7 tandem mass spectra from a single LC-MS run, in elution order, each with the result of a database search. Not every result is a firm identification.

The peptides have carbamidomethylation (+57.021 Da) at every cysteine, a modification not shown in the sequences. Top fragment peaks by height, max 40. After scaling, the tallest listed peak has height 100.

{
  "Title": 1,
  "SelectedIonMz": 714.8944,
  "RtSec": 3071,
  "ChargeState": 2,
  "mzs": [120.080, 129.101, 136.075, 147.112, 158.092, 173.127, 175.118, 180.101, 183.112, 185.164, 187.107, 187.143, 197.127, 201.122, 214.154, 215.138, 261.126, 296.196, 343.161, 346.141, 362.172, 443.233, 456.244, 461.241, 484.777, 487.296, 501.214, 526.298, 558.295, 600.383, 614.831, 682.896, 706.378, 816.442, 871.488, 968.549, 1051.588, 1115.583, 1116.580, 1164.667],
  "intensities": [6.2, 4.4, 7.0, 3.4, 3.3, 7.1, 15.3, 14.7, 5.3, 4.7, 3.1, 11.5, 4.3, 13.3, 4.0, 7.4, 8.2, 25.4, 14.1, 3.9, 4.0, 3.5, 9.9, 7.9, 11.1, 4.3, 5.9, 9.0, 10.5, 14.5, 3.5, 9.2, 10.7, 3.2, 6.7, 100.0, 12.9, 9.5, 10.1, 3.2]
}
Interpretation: no confident match

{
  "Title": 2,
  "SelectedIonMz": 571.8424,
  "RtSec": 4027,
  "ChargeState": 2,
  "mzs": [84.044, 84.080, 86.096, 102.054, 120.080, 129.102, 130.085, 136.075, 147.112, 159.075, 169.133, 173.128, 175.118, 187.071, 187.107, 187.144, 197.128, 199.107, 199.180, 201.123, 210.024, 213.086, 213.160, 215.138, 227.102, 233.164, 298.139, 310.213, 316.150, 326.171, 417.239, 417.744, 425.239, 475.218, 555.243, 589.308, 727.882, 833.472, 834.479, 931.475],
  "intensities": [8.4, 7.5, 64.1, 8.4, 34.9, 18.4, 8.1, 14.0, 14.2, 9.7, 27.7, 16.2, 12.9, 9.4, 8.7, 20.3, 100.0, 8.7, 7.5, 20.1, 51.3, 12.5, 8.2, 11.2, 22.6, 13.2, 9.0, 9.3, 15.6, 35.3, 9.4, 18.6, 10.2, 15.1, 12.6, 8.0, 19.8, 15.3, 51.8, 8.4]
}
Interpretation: no peptide assigned

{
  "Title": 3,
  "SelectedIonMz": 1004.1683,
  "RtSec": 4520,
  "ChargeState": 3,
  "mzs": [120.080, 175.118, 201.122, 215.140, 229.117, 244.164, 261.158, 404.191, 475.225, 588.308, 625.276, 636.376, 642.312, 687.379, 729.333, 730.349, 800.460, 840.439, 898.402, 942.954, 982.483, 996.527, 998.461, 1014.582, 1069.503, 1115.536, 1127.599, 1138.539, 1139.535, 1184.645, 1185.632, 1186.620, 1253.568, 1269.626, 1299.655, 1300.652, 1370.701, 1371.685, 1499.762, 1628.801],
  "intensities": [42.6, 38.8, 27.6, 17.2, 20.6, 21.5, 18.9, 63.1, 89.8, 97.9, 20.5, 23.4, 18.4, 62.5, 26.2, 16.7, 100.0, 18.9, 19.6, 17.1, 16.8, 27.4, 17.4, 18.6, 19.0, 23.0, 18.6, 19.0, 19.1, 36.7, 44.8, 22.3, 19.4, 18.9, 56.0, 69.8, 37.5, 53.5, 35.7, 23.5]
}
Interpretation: none found

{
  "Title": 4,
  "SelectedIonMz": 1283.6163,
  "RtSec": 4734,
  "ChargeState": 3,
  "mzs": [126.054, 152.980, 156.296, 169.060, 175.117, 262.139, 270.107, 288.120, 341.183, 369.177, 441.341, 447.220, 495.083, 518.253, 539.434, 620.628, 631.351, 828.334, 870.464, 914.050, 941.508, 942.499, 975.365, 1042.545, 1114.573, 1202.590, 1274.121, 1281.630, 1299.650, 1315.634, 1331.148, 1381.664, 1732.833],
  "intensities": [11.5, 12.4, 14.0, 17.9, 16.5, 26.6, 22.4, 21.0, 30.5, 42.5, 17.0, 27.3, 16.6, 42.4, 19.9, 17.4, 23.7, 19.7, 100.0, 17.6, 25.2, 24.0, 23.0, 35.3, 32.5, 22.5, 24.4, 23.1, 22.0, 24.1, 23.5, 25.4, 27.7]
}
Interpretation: no peptide assigned

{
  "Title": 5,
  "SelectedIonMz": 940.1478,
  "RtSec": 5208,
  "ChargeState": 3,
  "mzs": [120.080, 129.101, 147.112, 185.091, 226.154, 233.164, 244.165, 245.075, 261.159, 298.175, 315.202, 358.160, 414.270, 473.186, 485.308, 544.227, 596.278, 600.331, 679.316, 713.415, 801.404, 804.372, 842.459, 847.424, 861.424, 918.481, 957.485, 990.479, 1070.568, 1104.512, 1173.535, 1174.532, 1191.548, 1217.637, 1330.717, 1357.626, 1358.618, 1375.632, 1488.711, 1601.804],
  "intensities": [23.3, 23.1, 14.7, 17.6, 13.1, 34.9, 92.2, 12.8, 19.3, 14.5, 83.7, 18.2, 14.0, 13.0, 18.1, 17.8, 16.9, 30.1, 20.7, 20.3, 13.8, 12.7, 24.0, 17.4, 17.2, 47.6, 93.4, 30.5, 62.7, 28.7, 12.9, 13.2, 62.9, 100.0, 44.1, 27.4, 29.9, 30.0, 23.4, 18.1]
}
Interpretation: unidentified

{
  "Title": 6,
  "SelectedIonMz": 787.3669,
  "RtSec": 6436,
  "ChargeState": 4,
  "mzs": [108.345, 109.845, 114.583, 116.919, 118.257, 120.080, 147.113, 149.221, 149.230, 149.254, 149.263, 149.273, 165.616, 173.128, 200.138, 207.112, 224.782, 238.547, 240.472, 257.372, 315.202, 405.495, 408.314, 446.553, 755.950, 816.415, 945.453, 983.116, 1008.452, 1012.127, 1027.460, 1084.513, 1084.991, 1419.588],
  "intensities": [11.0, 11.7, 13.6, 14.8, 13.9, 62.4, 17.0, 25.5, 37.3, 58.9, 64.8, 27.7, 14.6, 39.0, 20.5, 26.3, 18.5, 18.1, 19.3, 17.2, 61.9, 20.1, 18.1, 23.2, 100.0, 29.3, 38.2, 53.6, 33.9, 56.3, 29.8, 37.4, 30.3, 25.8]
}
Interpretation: unidentified

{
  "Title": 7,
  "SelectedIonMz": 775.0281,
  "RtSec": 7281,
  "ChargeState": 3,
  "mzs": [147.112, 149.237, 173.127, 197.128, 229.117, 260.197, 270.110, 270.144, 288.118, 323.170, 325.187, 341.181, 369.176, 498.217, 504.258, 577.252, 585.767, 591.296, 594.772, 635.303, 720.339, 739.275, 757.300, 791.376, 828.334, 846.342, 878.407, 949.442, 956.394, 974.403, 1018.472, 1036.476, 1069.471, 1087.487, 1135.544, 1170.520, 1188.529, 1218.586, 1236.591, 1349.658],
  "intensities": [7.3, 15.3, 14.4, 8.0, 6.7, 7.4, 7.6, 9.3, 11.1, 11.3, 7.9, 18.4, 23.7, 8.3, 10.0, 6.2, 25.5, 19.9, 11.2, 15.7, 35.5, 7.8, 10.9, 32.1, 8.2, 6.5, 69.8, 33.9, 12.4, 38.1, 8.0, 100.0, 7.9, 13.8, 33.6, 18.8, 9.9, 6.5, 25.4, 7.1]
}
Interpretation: EGTVEDGSAQITVSASAESDEIK
Probability correct: 0.99
Alternatives: none
Protein match: S-layer protein (TIGR01564 family) (HNP95_001209, A0A7J9PWD1); Residues the ladder does not order: E1-T3, V4-A9, S19-E21
Assigned peaks:
147.112: y1
229.117: int(VE)
260.197: y2
270.110: b3-H2O
288.118: b3
369.176: b4-H2O
498.217: b5-H2O
591.296: y5
720.339: y6
757.300: b8-H2O
791.376: y7
828.334: b9-H2O
846.342: b9
878.407: y8
949.442: y9
956.394: b10-H2O
974.403: b10
1036.476: y10
1069.471: b11-H2O
1087.487: b11
1135.544: y11
1170.520: b12-H2O
1188.529: b12
1218.586: y12-H2O
1236.591: y12

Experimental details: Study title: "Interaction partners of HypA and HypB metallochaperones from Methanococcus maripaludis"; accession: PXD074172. Sample organism: Methanococcus maripaludis. Conditions of this sample: material: Strep-Tactin affinity-purified protein complexes. Digested with trypsin. Instrument = Orbitrap Fusion Lumos.